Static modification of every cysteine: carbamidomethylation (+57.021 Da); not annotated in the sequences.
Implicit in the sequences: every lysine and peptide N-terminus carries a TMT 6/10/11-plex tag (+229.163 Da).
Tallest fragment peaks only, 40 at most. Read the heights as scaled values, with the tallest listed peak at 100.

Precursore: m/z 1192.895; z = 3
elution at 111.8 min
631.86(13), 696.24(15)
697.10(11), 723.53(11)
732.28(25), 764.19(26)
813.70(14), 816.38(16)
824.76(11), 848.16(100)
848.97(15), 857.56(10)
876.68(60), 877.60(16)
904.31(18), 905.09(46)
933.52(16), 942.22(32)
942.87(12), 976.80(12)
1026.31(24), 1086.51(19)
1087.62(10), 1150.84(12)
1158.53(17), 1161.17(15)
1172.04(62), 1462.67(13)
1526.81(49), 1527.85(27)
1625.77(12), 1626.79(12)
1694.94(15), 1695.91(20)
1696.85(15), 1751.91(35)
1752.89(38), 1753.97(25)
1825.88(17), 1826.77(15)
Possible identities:
- NSM[Oxidation]HVDM[Oxidation]ADEAYSIGPAPSQQSYLSMEK (confidence 90%)
PTMs: oxidation on M3 and oxidation on M7
Monoisotopic mass: 3575.6624 Da
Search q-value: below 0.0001
Protein match: Methylcrotonoyl-CoA carboxylase subunit alpha, mitochondrial (MCCC1, Q96RQ3)
Position in protein: 85-112
Organism: Homo sapiens
Measured neutral mass: 3575.663 Da
Annotation: 631.86 b9^2, 696.24 b10^2, 723.53 y4, 732.28 b11^2, 764.19 y11^2, 813.70 b12^2, 848.16 y13^2, 876.68 y14^2, 942.22 b15^2, 976.80 y16^2, 1026.31 b17^2, 1086.51 y7, 1087.62 y7+i, 1158.53 y19^2, 1462.67 b11, 1526.81 y11, 1527.85 y11+i, 1625.77 b12, 1626.79 b12+i, 1694.94 y13, 1751.91 y14, 1752.89 y14+i, 1825.88 b14, 1826.77 b14+i

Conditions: Sample origin: Homo sapiens. Protease for the digest: trypsin. Mass spectrometer: Orbitrap Fusion. Fragmentation method: CID. Fragments were measured at unit resolution, so match them within 0.5 m/z.